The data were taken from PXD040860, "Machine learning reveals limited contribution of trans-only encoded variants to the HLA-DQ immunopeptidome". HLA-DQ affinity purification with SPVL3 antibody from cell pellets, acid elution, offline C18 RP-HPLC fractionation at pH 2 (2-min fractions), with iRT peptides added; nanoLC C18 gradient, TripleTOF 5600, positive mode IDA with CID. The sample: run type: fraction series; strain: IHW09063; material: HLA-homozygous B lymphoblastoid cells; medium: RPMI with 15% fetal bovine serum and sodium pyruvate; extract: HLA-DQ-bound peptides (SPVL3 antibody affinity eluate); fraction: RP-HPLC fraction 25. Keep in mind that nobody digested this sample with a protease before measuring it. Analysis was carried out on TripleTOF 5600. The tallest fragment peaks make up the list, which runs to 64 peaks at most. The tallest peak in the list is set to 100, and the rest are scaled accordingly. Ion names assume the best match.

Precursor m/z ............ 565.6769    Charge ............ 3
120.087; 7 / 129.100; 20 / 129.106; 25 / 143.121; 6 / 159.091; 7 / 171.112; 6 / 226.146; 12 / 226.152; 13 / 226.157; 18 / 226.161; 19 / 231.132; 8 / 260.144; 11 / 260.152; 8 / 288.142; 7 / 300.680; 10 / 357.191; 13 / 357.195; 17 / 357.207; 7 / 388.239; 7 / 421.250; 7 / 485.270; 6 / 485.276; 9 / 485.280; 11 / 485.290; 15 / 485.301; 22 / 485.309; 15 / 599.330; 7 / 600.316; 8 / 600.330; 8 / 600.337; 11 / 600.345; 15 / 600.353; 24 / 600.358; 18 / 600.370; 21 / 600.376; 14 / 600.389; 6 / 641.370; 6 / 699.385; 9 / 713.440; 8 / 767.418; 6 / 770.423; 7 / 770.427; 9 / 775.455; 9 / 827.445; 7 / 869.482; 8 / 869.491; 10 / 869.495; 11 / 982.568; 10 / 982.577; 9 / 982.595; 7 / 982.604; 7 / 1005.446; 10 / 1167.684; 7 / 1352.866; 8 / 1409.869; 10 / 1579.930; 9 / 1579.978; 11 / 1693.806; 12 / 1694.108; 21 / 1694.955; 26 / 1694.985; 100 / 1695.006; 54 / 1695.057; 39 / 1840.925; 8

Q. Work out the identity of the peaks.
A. 143.12 = a2; 159.09 = immonium W; 171.11 = b2; 226.16 = y2-H2O; 300.68 = y5(2+); 357.20 = y3-H2O; 357.21 = b6(2+); 485.29 = y4-H2O; 600.32 = b5; 600.35 = y5; 713.44 = y6; 770.42 = b7; 869.49 = b8; 982.57 = b9; 982.60 = y9; 1409.87 = y12; 1579.93 = b14; 1695.01 = parent

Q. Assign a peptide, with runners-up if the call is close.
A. AVDKWLGVLLPKMKP, 99%

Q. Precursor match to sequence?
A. Calculation gives m/z 565.6724, hence an error of +8.0 ppm.